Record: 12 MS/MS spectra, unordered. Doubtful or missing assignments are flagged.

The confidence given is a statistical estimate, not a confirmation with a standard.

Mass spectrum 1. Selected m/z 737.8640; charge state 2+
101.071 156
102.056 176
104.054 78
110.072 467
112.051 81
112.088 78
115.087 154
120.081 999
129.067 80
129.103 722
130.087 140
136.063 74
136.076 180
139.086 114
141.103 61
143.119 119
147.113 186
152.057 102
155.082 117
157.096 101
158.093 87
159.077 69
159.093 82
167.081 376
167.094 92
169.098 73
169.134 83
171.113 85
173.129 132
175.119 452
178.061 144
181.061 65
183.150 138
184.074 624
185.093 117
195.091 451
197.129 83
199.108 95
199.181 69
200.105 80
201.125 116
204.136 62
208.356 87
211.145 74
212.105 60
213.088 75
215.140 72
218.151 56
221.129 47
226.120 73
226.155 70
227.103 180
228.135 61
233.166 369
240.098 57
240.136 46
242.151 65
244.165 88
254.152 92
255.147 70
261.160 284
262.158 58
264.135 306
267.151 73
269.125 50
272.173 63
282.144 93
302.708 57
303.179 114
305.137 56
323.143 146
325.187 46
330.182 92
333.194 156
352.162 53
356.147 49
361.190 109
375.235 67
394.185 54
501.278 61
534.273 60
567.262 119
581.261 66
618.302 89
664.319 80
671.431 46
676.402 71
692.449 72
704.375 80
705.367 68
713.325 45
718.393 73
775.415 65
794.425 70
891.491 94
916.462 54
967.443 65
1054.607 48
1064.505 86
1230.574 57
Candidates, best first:
* GHQAS[Phospho]GVSPIKWK [0.55]
* GHQASGVS[Phospho]PIKWK [0.45]
The site of the modification is ambiguous.
Explained peaks (top candidate): 101.071 = imm(Q), 110.072 = imm(H), 129.103 = y1-H2O, 130.087 = y1-NH3, 147.113 = y1, 159.093 = imm(W), 167.094 = a2, 195.091 = b2, 305.137 = b3-H2O, 323.143 = b3, 333.194 = y2, 394.185 = b4, 671.431 = y5, 916.462 = b10-H3PO4, 1054.607 = y10-H3PO4, 1064.505 = y9-NH3

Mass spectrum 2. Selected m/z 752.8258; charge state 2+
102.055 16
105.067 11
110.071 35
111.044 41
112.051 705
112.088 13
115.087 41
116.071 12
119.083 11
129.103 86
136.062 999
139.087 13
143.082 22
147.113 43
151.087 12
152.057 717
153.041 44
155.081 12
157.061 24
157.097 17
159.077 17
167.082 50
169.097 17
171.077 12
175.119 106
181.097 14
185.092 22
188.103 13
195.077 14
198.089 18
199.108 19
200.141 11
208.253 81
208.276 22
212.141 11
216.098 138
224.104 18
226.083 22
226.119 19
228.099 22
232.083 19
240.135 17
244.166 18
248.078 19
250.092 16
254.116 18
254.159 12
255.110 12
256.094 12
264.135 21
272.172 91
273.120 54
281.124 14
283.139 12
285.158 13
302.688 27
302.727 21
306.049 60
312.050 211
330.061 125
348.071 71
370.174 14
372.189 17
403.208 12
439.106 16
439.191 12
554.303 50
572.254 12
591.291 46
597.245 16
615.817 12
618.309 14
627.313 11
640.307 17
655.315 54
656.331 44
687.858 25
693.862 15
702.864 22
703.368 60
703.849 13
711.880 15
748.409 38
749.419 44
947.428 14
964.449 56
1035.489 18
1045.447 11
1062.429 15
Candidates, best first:
* NTGVAPSS[Phospho]ASQYSR [0.60]
* NTGVAPS[Phospho]SASQYSR [0.20]
The site of the modification is ambiguous.
Explained peaks (top candidate): 112.088 = imm(R-NH3), 175.119 = y1, 188.103 = a2, 198.089 = b2-H2O, 216.098 = b2, 255.110 = b3-H2O, 256.094 = b3-NH3, 273.120 = b3, 372.189 = b4, 627.313 = b7, 640.307 = y5, 964.449 = y9-H3PO4, 1035.489 = y10-H3PO4, 1062.429 = y9

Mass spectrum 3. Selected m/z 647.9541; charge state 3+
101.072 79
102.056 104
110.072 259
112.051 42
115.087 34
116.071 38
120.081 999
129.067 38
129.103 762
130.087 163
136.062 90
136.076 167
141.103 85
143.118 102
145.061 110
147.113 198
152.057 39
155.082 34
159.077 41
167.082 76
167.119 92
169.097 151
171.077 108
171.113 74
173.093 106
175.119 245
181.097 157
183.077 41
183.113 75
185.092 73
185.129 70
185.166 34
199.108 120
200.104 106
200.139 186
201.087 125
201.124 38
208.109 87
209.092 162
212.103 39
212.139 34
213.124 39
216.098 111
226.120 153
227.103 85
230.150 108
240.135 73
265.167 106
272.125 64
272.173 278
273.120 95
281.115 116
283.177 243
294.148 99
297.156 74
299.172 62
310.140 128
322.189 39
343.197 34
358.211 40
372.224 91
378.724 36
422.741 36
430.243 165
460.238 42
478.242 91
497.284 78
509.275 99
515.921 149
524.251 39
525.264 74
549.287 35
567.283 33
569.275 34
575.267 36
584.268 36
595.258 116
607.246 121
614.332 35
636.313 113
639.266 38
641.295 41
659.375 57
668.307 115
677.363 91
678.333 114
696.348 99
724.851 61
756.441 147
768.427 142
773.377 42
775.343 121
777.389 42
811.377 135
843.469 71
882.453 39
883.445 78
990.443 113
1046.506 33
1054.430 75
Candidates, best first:
* KAT[Phospho]PEPAIGDDKDTEM[Oxidation]K [0.99]
Explained peaks: 102.056 = imm(E), 129.103 = y1-H2O, 130.087 = y1-NH3, 147.113 = y1, 183.113 = b2-NH3, 200.139 = b2, 212.103 = y3++, 230.150 = y2-CH4SO, 283.177 = b3-H3PO4, 294.148 = y2, 460.238 = y4-CH4SO, 509.275 = b5-H3PO4, 575.267 = y10-H2O++, 584.268 = y10++, 607.246 = b5, 636.313 = y12-CH4SO++, 639.266 = y5, 668.307 = y12++, 677.363 = b7-H3PO4, 775.343 = b7, 990.443 = y9-CH4SO, 1054.430 = y9

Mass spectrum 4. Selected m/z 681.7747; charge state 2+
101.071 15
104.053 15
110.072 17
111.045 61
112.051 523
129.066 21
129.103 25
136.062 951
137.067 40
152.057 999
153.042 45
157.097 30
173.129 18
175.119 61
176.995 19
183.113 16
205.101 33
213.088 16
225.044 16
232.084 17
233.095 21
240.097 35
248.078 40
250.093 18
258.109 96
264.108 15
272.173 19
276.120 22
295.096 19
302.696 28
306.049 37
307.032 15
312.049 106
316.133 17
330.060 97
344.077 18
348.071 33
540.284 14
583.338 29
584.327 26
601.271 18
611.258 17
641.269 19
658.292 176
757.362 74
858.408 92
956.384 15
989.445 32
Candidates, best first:
* SSTMTVGS[Phospho]NNER [0.90]
Explained peaks: 104.053 = imm(M), 175.119 = y1, 258.109 = b3-H2O, 276.120 = b3, 601.271 = y5-H3PO4, 658.292 = y6-H3PO4, 757.362 = y7-H3PO4, 858.408 = y8-H3PO4, 956.384 = y8, 989.445 = y9-H3PO4

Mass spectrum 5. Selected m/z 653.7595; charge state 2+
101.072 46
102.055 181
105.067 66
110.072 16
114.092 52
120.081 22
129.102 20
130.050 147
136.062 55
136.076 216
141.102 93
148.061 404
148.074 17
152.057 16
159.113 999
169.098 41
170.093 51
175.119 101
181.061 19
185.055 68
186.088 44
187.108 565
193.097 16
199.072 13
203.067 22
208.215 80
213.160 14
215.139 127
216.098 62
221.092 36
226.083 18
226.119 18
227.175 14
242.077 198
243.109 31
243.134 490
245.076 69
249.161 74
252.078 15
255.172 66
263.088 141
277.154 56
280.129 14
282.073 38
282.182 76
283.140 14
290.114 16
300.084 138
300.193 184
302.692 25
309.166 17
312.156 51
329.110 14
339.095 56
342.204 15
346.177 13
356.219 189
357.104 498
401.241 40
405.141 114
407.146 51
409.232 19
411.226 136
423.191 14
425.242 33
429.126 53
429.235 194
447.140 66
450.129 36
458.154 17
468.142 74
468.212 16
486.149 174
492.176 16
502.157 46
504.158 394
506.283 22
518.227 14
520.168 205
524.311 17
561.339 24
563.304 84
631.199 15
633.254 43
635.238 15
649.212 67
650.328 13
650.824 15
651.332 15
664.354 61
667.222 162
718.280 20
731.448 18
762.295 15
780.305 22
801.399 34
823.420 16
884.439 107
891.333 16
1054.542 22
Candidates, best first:
* SVIELYGS[Phospho]DDE [0.99]
Explained peaks: 102.055 = imm(E), 130.050 = y1-H2O, 136.076 = imm(Y), 148.061 = y1, 159.113 = a2, 169.098 = b2-H2O, 187.108 = b2, 193.097 = internal YG-CO, 213.160 = internal VI, 215.139 = internal IE-CO, 221.092 = internal YG, 243.134 = internal IE, 245.076 = y2-H2O, 249.161 = internal LY-CO, 263.088 = y2, 277.154 = internal LY, 282.182 = b3-H2O, 300.193 = b3, 342.204 = internal VIE, 356.219 = internal IEL, 401.241 = a4, 411.226 = b4-H2O, 429.235 = b4, 447.140 = y4-H3PO4, 504.158 = y5-H3PO4, 524.311 = b5-H2O, 667.222 = y6-H3PO4, 780.305 = y7-H3PO4

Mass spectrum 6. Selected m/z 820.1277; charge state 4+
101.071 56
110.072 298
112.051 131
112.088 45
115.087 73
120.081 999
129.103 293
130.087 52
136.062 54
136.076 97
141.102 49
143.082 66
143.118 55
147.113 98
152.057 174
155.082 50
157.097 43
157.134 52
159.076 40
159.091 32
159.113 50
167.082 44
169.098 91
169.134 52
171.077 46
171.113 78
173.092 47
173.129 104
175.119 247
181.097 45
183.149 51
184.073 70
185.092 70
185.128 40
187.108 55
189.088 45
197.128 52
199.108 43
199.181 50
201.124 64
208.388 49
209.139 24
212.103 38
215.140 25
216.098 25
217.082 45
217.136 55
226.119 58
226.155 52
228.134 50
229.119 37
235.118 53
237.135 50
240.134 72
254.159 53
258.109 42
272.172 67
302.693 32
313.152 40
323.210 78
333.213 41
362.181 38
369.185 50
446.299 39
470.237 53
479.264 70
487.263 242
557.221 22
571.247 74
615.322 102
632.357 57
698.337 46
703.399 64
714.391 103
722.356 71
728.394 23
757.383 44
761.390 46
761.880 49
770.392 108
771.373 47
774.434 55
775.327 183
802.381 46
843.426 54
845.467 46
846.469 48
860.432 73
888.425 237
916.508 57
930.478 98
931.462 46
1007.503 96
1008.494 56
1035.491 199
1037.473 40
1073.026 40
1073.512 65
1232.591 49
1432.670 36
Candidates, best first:
* RPDSDFGLFPPKSS[Phospho]PHAESSQSEVQPSQR [0.80]
* RPDSDFGLFPPKS[Phospho]SPHAESSQSEVQPSQR [0.20]
The site of the modification is ambiguous.
Explained peaks (top candidate): 101.071 = imm(Q), 110.072 = imm(H), 112.088 = imm(R-NH3), 120.081 = imm(F), 143.118 = internal GL-CO, 157.097 = internal PS-CO, 167.082 = internal PS-H2O, 171.113 = internal GL, 175.119 = y1, 185.092 = internal PS, 189.088 = internal ES-CO, 201.124 = internal EV-CO, 216.098 = internal SQ, 217.082 = internal ES, 226.119 = internal QP, 226.155 = internal PK, 228.134 = internal VQ, 229.119 = internal EV, 235.118 = internal PH, 237.135 = b2-NH3, 254.159 = b2, 313.152 = internal QPS, 323.210 = internal PPK, 369.185 = b3, 470.237 = y4-NH3, 487.263 = y4, 571.247 = b5, 615.322 = y5, 714.391 = y6, 757.383 = b14-H3PO4++, 843.426 = y7, 860.432 = a8, 888.425 = b8, 1007.503 = a9, 1035.491 = b9, 1073.026 = y20-H3PO4++, 1232.591 = y11, 1432.670 = y13

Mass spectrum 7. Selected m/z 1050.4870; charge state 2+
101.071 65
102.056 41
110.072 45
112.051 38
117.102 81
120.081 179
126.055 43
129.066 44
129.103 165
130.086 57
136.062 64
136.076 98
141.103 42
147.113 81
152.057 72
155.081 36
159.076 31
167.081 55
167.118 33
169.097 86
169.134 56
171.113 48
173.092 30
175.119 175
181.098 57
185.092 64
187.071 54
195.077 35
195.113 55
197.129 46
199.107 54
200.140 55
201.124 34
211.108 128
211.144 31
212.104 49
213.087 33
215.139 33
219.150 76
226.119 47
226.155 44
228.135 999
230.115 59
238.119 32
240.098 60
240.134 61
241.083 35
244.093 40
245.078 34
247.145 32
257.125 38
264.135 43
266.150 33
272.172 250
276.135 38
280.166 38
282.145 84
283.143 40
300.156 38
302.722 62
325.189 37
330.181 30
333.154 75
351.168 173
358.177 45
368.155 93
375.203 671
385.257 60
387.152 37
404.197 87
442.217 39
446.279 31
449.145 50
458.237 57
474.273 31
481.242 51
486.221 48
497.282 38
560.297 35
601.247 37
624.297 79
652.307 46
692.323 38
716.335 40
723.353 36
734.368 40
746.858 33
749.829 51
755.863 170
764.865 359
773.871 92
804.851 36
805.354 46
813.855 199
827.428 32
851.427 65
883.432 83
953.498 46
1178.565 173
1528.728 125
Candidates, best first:
* VQFVPPSS[Phospho]PTEQYRPC[Carbamidomethyl]K [0.95]
Explained peaks: 101.071 = imm(Q), 102.056 = imm(E), 120.081 = imm(F), 129.103 = y1-H2O, 130.086 = y1-NH3, 136.076 = imm(Y), 147.113 = y1, 167.081 = internal PS-H2O, 167.118 = internal PP-CO, 169.134 = internal VP-CO, 171.113 = internal PT-CO, 181.098 = internal PT-H2O, 185.092 = internal PS, 195.113 = internal PP, 197.129 = internal VP, 199.107 = internal PT, 200.140 = a2, 211.108 = b2-NH3, 219.150 = internal FV-CO, 228.135 = b2, 247.145 = internal FV, 264.135 = internal PPS-H2O, 276.135 = internal QF, 282.145 = internal PPS, 358.177 = b3-NH3, 375.203 = b3, 404.197 = y3, 446.279 = a4, 449.145 = internal PPSS[Phospho], 474.273 = b4, 560.297 = y4, 624.297 = y10-H3PO4++, 716.335 = y12-H3PO4++, 764.865 = y13-H3PO4++, 804.851 = y13-H2O++, 805.354 = y13-H2O++ iso1, 813.855 = y13++, 851.427 = y6, 1178.565 = y9, 1528.728 = y13-H3PO4

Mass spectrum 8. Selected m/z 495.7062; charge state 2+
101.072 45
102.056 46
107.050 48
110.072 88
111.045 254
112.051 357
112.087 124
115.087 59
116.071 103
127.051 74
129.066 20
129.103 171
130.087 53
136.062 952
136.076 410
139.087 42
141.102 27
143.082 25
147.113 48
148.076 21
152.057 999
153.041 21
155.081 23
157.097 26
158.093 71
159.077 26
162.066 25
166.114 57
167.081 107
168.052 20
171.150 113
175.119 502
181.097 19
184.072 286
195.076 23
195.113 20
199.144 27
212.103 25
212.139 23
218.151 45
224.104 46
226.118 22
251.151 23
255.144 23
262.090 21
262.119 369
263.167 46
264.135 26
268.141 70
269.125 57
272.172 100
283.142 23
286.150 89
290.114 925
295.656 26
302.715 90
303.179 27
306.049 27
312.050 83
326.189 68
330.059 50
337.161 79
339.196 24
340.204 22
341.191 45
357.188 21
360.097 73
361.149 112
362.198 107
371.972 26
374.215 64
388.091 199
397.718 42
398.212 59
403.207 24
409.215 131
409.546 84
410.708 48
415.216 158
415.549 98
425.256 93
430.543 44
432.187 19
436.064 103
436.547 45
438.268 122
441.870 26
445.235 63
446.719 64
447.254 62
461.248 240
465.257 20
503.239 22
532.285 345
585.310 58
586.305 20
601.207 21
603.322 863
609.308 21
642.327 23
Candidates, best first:
* S[Phospho]GYAASAQR [0.99]
Explained peaks: 101.072 = imm(Q), 112.087 = imm(R-NH3), 127.051 = b2-H3PO4, 136.076 = imm(Y), 158.093 = y1-NH3, 175.119 = y1, 286.150 = y2-NH3, 290.114 = b3-H3PO4, 303.179 = y2, 357.188 = y3-NH3, 360.097 = a3, 361.149 = b4-H3PO4, 374.215 = y3, 388.091 = b3, 432.187 = b5-H3PO4, 446.719 = parent-H3PO4++, 461.248 = y4, 532.285 = y5, 585.310 = y6-H2O, 603.322 = y6

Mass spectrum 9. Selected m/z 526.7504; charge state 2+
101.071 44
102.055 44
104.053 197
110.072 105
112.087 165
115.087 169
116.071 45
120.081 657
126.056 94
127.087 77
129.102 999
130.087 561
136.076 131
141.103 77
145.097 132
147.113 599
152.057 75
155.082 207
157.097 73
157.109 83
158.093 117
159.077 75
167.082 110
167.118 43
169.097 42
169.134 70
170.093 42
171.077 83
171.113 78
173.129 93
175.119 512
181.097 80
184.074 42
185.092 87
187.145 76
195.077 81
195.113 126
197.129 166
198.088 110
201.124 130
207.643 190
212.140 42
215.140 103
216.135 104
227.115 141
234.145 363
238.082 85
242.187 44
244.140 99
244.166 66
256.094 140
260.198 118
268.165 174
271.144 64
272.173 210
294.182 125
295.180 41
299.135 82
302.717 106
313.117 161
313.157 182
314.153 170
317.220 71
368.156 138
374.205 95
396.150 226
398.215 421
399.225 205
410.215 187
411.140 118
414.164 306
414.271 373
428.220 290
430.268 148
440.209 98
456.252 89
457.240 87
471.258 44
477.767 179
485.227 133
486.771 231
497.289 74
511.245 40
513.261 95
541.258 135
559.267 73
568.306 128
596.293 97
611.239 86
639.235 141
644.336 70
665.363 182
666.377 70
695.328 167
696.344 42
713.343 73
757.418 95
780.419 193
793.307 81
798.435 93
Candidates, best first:
* SRS[Phospho]PMPGLK [0.99]
Explained peaks: 104.053 = imm(M), 112.087 = imm(R-NH3), 129.102 = y1-H2O, 130.087 = y1-NH3, 147.113 = y1, 207.643 = y4++, 227.115 = b2-NH3, 242.187 = y2-H2O, 244.140 = b2, 260.198 = y2, 268.165 = internal PGL, 317.220 = y3, 410.215 = b4-H3PO4, 411.140 = b3, 414.271 = y4, 477.767 = parent-H3PO4++, 541.258 = b5-H3PO4, 611.239 = a5, 639.235 = b5, 695.328 = b7-H3PO4, 793.307 = b7

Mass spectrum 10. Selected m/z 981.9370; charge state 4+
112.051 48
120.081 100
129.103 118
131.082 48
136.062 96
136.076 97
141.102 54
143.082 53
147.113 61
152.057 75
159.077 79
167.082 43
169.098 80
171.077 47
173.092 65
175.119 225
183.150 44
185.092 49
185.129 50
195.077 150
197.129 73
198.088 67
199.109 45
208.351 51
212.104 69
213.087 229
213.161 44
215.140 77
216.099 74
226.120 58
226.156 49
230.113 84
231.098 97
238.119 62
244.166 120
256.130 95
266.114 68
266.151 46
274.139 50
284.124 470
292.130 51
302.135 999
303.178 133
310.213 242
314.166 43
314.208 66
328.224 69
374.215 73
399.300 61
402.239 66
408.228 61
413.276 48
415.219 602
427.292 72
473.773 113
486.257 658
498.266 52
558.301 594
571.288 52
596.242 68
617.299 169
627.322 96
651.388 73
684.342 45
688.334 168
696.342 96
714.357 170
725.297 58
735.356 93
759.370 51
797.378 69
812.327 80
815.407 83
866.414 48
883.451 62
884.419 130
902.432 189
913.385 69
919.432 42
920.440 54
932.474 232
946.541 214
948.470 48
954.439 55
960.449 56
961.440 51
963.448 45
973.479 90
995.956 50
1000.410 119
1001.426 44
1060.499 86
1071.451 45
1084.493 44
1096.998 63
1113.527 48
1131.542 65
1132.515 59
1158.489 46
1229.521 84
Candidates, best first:
* [Acetyl]-STAIAMAASPAPHDRPNYGSDVSANTAASASTSS[Phospho]PSAQR [0.90]
Explained peaks: 131.082 = internal AS-CO, 136.076 = imm(Y), 141.102 = internal PA-CO, 143.082 = internal AA, 159.077 = internal AS, 167.082 = internal SP-H2O, 169.098 = internal PA, 173.092 = internal TA, 175.119 = y1, 185.092 = internal SP, 185.129 = internal AI, 198.088 = internal NT-H2O, 212.104 = internal PN, 213.087 = b2-H2O, 216.099 = internal NT, 230.113 = internal AAS, 231.098 = b2, 238.119 = internal ASP-H2O, 256.130 = internal ASP, 266.151 = internal PAP, 274.139 = a3, 284.124 = b3-H2O, 302.135 = b3, 303.178 = y2, 314.166 = y6-H3PO4++, 374.215 = y3, 415.219 = b4, 486.257 = b5, 558.301 = y5, 617.299 = b6, 627.322 = y6-H3PO4, 688.334 = b7, 714.357 = y7-H3PO4, 725.297 = y6, 759.370 = b8, 812.327 = y7, 815.407 = y8-H3PO4, 902.432 = y9-H3PO4, 913.385 = y8, 973.479 = y10-H3PO4, 1000.410 = y9, 1060.499 = y11-H3PO4, 1071.451 = y10, 1131.542 = y12-H3PO4, 1158.489 = y11, 1229.521 = y12

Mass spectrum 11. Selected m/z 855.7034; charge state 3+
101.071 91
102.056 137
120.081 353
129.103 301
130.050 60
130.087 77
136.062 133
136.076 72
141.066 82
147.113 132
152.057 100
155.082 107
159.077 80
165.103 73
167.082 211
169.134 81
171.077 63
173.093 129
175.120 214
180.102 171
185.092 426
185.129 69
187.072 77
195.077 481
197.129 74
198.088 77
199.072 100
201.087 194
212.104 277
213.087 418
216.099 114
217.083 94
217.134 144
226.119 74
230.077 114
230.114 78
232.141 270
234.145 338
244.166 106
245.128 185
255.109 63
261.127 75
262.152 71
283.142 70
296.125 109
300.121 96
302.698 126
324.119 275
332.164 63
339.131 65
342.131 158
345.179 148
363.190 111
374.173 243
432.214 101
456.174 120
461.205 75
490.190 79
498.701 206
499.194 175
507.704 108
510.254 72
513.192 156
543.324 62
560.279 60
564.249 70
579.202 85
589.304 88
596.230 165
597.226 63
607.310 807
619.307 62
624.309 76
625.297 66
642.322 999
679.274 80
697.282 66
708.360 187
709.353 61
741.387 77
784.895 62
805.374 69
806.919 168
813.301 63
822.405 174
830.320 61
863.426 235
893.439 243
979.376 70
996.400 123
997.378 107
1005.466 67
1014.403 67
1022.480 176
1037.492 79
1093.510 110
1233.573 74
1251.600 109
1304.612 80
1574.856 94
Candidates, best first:
* [Acetyl]-ST[Phospho]ENGTTDTTLAGTAEANTPFESK [0.60]
* [Acetyl]-S[Phospho]TENGTTDTTLAGTAEANTPFESK [0.35]
The site of the modification is ambiguous.
Explained peaks (top candidate): 102.056 = a1, 120.081 = imm(F), 129.103 = y1-H2O, 130.050 = b1, 130.087 = y1-NH3, 147.113 = y1, 173.093 = y3-H2O++, 212.104 = internal AGT-H2O, 213.087 = b2-H3PO4, 230.114 = internal AGT, 234.145 = y2, 342.131 = b3-H3PO4, 345.179 = y3-H2O, 363.190 = y3, 374.173 = internal PFE, 456.174 = b4-H3PO4, 461.205 = internal PFES, 510.254 = y4, 513.192 = b5-H3PO4, 589.304 = y5-H2O, 607.310 = y5, 708.360 = y6, 709.353 = y14-H2O++, 805.374 = y7-NH3, 822.405 = y7, 830.320 = b8-H3PO4, 893.439 = y8, 1005.466 = y9-NH3, 1022.480 = y9, 1093.510 = y10, 1233.573 = y12-H2O, 1251.600 = y12, 1304.612 = y13-H2O

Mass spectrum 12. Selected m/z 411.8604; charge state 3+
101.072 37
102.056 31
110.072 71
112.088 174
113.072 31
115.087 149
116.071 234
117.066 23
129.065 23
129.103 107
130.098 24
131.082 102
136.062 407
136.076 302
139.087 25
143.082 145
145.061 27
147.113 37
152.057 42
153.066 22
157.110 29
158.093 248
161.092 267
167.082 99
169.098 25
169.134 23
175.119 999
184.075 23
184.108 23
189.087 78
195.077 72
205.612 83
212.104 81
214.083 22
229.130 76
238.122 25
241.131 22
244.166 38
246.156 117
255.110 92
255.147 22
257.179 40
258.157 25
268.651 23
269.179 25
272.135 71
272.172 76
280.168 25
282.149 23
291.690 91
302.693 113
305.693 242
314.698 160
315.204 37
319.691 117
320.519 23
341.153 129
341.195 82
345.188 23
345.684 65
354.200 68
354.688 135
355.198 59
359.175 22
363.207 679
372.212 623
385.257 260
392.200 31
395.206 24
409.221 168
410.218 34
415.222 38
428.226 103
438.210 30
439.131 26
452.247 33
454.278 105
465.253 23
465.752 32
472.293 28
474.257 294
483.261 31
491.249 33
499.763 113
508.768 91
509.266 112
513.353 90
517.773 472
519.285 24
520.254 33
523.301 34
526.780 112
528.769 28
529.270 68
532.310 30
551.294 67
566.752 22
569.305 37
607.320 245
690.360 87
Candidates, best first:
* TSTRT[Phospho]PTYAR [0.70]
* TST[Phospho]RTPTYAR [0.25]
The site of the modification is ambiguous.
Explained peaks (top candidate): 112.088 = imm(R-NH3), 136.076 = imm(Y), 157.110 = y1-H2O, 158.093 = y1-NH3, 161.092 = a2, 175.119 = y1, 189.087 = b2, 229.130 = y2-NH3, 246.156 = y2, 345.188 = internal STR, 345.684 = y6-H3PO4++, 409.221 = y3, 428.226 = b4-H2O, 474.257 = y8-H3PO4++, 517.773 = y9-H3PO4++, 529.270 = b5-H3PO4, 607.320 = y5, 690.360 = y6-H3PO4

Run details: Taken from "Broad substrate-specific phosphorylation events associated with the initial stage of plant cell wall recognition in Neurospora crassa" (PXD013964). Source organism: Neurospora crassa. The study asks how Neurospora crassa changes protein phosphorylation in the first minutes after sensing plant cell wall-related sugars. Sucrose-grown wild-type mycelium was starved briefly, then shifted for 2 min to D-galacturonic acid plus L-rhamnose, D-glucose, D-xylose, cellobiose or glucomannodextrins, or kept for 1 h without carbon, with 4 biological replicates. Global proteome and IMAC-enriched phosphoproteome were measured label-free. Digestion: trypsin. Mass spectrometer used: Q Exactive.